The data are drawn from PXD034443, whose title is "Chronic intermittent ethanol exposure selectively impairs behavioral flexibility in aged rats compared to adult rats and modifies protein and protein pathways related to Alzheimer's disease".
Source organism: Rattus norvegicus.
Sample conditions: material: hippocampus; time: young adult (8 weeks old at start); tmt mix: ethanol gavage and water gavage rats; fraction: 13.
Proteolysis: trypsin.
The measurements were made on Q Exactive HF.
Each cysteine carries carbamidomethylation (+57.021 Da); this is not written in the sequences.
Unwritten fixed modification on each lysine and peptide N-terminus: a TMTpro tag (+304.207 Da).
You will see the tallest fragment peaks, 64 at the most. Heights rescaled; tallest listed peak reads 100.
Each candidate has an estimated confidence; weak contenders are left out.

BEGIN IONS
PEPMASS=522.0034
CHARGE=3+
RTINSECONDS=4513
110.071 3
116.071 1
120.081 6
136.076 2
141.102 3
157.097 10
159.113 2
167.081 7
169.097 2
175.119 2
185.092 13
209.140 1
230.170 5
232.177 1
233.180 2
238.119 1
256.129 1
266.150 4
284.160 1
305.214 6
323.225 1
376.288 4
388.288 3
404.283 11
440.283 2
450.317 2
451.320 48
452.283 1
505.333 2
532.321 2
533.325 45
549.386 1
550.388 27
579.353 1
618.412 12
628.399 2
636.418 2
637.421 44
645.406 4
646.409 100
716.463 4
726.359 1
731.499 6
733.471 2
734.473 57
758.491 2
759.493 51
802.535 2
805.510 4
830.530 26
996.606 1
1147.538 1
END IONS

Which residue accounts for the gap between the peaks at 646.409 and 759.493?
The gap is 113.084, which matches leucine or isoleucine (L/I), residue mass 113.084.

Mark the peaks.
451.320 -> y1 | 550.388 -> y2 | 637.421 -> y3 | 734.473 -> y4 | 805.510 -> y5 | 404.283 -> b1 | 533.325 -> b2 | 646.409 -> b3 | 759.493 -> b4 | 830.530 -> b5 | 716.463 -> y4-H2O | 628.399 -> b3-H2O | 996.606 -> b7-H2O | 376.288 -> a1 | 505.333 -> a2 | 618.412 -> a3 | 731.499 -> a4 | 802.535 -> a5 | 141.102 -> internal AP-CO | 157.097 -> internal PS-CO | 167.081 -> internal PS-H2O | 169.097 -> internal AP | 185.092 -> internal PS | 238.119 -> internal APS-H2O | 256.129 -> internal APS | 266.150 -> internal PSV-H2O | 284.160 -> internal PSV | 305.214 -> tag ion

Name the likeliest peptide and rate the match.
VELLAPSVK (confidence 0.99)

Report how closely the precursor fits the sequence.
The m/z should be 522.0037 in theory, so the error is -0.6 ppm.